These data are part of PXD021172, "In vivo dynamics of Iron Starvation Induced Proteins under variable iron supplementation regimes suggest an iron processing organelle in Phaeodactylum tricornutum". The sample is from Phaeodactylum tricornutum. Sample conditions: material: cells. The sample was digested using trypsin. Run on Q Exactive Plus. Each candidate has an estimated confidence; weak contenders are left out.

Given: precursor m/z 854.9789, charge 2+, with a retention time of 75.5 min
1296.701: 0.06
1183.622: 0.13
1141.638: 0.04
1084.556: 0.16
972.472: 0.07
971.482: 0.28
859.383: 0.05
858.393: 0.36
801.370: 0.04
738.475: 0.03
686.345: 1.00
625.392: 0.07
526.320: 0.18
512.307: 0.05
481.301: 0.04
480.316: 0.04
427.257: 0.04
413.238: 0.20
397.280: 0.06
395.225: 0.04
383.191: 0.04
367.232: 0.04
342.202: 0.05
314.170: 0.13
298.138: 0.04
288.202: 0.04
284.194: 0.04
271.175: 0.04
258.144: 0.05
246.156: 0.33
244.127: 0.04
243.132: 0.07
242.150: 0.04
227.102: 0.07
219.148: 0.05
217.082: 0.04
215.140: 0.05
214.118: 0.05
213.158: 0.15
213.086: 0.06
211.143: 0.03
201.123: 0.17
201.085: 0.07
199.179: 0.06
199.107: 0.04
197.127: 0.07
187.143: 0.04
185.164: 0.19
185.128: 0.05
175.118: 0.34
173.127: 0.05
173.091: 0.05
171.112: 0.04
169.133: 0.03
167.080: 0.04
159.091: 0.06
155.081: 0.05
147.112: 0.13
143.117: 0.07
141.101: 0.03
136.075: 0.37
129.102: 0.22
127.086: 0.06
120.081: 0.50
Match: VLEALVLLGDPEVDAR (confidence 99%)
Modified residues: none | Matched intensity: 62% | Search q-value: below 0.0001 | Protein: Uncharacterized protein (PHATRDRAFT_44779, B7FVL9) | Location: 565-580 | Protein's organism: Phaeodactylum tricornutum | Order taken from the database: V1-L2, P11-D14
Annotation:
mz,ion
143.117,internal LG-CO
171.112,internal LG
173.091,internal EA-CO
175.118,y1
185.128,internal AL
185.164,a2
199.107,internal PE-CO
201.085,internal EA
213.086,internal DP
213.158,b2
215.140,internal LE-CO
227.102,internal PE
243.132,internal LE
246.156,y2
284.194,internal ALV
314.170,internal LEA
342.202,b3
383.191,internal LGDP
395.225,b4-H2O
397.280,internal ALVL
413.238,b4
526.320,b5
625.392,b6
686.345,y6
738.475,b7
801.370,y7
858.393,y8
971.482,y9
1084.556,y10
1183.622,y11
1296.701,y12